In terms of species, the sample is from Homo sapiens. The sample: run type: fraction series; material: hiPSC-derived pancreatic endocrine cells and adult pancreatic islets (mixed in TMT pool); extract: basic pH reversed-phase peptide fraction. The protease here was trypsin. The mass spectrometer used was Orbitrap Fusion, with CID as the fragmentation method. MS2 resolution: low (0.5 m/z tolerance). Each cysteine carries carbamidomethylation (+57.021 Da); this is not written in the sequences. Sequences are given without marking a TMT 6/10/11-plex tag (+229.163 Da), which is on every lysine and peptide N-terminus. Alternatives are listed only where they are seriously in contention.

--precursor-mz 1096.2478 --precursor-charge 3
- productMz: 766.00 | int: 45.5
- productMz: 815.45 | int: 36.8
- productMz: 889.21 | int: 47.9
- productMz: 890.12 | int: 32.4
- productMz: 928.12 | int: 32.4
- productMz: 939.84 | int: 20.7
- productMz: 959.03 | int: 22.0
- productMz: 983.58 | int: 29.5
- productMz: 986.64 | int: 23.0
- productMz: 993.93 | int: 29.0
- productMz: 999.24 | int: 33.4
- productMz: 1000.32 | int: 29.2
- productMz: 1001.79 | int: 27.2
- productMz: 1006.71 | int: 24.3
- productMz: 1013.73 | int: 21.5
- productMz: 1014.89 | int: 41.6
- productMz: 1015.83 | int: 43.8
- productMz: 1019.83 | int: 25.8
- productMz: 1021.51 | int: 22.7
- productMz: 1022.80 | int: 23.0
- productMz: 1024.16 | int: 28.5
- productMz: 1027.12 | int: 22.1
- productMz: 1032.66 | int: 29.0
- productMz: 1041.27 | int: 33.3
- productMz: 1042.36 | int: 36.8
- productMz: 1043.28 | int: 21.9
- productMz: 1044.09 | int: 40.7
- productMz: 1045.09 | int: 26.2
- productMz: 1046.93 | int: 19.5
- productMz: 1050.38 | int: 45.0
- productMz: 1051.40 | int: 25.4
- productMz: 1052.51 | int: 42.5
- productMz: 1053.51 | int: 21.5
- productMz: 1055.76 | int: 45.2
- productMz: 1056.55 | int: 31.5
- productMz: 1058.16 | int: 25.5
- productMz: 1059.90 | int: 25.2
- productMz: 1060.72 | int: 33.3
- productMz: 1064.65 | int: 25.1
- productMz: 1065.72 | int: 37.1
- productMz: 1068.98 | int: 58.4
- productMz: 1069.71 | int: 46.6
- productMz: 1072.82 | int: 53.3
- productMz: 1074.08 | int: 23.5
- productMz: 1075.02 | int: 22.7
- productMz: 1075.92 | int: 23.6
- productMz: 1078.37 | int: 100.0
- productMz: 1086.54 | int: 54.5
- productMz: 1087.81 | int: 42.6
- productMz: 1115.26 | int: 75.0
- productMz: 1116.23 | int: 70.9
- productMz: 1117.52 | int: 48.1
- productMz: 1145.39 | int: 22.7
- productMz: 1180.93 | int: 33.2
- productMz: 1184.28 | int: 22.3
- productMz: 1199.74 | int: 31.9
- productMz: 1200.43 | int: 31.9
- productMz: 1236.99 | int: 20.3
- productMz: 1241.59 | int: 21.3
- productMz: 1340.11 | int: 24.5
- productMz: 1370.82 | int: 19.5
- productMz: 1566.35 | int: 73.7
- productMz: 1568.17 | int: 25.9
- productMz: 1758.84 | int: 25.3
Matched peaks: y7+ = 889.21, y7+ 13C = 890.12, b7+ = 928.12, y14++ = 959.03, b8+ = 999.24, b16++ = 1086.54, y9+ = 1115.26, b18++ = 1199.74, y19++ = 1236.99, b10+ = 1241.59
Hits:
1. ASNELALAELEEEEGKPEGPANSSK | 0.90
Modified residues: only the fixed ones; Calculated monoisotopic mass: 3285.7185 Da; Mass error: +0.9 ppm; Explained intensity: 17%; From protein: Ras-related protein Rab-15 (RAB15, P59190); Residues: 184-208; Taxon: Homo sapiens; Precursor neutral mass: 3285.722 Da; Order not fixed by the main ion series: A1-A6, E9-L10, E12-K16, P17-E18, G19-K25